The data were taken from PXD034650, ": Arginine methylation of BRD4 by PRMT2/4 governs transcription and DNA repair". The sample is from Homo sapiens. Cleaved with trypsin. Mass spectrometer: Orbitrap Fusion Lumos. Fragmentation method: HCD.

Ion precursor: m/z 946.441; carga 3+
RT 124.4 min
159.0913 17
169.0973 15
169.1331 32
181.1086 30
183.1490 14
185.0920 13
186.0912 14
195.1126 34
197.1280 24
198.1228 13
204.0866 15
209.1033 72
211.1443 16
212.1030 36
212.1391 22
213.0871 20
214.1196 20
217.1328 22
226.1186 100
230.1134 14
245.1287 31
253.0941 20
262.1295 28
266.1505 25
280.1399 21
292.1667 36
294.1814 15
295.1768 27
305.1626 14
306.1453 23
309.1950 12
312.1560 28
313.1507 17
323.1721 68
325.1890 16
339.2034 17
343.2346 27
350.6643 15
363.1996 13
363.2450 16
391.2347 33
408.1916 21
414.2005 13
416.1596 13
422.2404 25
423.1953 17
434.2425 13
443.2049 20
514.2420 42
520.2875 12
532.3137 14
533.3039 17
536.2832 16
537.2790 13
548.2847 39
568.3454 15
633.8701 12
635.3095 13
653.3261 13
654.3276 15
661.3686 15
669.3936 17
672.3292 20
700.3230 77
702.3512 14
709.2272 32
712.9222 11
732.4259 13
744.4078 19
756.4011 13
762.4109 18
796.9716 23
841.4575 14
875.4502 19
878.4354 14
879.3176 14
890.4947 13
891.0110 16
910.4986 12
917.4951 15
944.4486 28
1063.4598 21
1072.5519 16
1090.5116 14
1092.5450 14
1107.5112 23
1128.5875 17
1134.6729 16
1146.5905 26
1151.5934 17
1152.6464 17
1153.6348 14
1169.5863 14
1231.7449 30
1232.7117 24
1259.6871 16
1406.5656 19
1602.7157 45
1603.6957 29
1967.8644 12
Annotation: {"immonium W": 159.0913, "a2": 181.1086, "b2": 209.1033, "b3-H2O": 262.1295, "b3": 280.1399, "int(AAY)": 306.1453, "int(PVD)": 312.1560, "b6++": 350.6643, "int(PFY)": 408.1916, "int(HDY)": 416.1596, "b4": 443.2049, "b5": 514.2420, "a6": 672.3292, "b6": 700.3230, "y5": 709.2272, "y7": 879.3176, "b8": 944.4486, "y9": 1063.4598, "b9": 1107.5112, "y14": 1602.7157}
Likeliest peptide: HAAYAWPFYKPVDVEALGLHDYC[+57.0215]D, probability 99%
Modified residues: carbamidomethylation on C23 | Elemental formula: C133H181N31O37S | Explained intensity: 27% | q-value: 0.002 | From protein: Bromodomain-containing protein 4 (BRD4, O60885) | Protein's organism: Homo sapiens | Neutral mass: 2836.301 Da | Peptide ends: one end was not made by the enzyme | Order not shown by the fragments: H1-A2, P7-F8, P11-E15, A16-L17, G18-L19, H20-D24